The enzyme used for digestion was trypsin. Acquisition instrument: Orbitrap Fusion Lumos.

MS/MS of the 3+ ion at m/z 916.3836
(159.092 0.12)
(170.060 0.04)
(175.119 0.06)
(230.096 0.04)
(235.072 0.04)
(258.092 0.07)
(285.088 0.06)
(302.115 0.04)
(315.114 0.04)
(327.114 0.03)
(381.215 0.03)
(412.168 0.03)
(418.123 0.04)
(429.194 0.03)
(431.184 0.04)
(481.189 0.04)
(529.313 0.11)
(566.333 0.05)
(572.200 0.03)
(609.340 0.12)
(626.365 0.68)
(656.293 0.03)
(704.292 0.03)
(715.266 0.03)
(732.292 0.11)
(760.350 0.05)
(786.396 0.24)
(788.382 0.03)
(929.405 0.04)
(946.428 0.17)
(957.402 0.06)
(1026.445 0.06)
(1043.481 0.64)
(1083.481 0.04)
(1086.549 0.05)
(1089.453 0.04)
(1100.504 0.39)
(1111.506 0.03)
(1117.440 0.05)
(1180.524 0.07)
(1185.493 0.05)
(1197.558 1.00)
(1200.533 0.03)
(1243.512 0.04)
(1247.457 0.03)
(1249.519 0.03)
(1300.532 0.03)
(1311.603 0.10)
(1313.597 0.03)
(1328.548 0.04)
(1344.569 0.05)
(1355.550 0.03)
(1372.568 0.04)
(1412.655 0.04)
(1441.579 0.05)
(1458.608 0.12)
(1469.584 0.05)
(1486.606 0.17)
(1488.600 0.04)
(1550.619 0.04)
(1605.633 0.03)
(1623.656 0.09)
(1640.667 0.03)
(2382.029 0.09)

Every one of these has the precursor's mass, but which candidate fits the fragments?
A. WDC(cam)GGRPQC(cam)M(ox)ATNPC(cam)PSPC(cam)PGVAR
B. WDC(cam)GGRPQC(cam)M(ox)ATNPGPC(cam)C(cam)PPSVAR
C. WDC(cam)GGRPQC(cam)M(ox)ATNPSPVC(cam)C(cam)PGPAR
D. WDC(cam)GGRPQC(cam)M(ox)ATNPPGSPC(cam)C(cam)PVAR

Selected: B, WDC(cam)GGRPQC(cam)M(ox)ATNPGPC(cam)C(cam)PPSVAR. b and y ions matched in the spectrum: 11 for A, 14 for B, 11 for C and 12 for D.

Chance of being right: 0.99
Peak labels: [(159.092, "imm. W"), (175.119, "y1"), (230.096, "int(PC(cam)-CO)"), (258.092, "int(PC(cam))"), (302.115, "b2"), (315.114, "int(GPC(cam))"), (381.215, "int(PPSV)"), (412.168, "int(PGPC(cam))"), (418.123, "int(PC(cam)C(cam))"), (431.184, "int(C(cam)GGR)"), (529.313, "y5"), (572.200, "int(PGPC(cam)C(cam))"), (609.340, "y6-NH3"), (626.365, "y6"), (715.266, "b6-NH3"), (732.292, "b6"), (786.396, "y7"), (929.405, "y8-NH3"), (946.428, "y8"), (957.402, "b8"), (1026.445, "y9-NH3"), (1043.481, "y9"), (1083.481, "y10-NH3"), (1100.504, "y10"), (1117.440, "b9"), (1180.524, "y11-NH3"), (1197.558, "y11"), (1247.457, "b10-NH3"), (1311.603, "y12"), (1372.568, "b12-CH4SO"), (1412.655, "y13"), (1486.606, "b13-CH4SO"), (1640.667, "b15-CH4SO")]